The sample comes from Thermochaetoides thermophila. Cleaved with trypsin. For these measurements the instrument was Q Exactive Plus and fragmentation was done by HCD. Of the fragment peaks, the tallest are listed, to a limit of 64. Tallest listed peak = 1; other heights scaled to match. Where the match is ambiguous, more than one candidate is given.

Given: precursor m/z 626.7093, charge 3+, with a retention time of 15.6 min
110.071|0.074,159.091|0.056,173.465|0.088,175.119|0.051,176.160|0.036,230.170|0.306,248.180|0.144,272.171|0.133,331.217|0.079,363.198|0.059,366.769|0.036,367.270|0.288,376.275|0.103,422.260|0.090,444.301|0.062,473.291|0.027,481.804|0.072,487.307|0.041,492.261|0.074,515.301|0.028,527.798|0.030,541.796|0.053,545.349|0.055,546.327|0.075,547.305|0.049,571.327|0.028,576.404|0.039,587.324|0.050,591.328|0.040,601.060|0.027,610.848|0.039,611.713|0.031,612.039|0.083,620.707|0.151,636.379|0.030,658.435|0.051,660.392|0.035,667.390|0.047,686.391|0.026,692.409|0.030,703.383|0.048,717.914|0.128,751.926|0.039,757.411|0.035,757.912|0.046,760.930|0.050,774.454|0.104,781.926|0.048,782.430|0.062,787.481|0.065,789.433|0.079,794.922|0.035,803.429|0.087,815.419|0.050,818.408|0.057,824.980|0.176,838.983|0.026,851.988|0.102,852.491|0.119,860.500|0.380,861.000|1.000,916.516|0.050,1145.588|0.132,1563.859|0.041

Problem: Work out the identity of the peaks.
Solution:
- y1, 376.275
- y2^2, 367.270
- y4^2, 481.804
- y5^2, 546.327
- y6^2, 610.848
- y7^2, 667.390
- y8^2, 717.914
- y9^2, 774.454
- b1, 331.217
- b2, 444.301
- b3, 545.349
- b4, 658.435
- b5, 787.481
- b6, 916.516
- b8, 1145.588
- b9^2, 751.926
- y4-NH3^2, 473.291
- prec-H2O^3, 620.707
- whole tag, 230.170

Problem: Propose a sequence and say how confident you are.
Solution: {"[TMT6plex]-TITIEENDK[TMT6plex]K[TMT6plex]": "secure, 99%"}

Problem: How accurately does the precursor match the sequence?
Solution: Theoretical m/z = 626.7099, thus error = -0.9 ppm.

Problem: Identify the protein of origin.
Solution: TUG ubiquitin-like domain-containing protein (CTHT_0054180, G0SBN2, Chaetomium thermophilum), residues 362 to 371.

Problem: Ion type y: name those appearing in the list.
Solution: y1, y2, y4, y5, y6, y7, y8 and y9.

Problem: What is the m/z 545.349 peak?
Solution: The m/z 545.349 peak is b3, meaning the first 3 residues (TIT), charge 1+.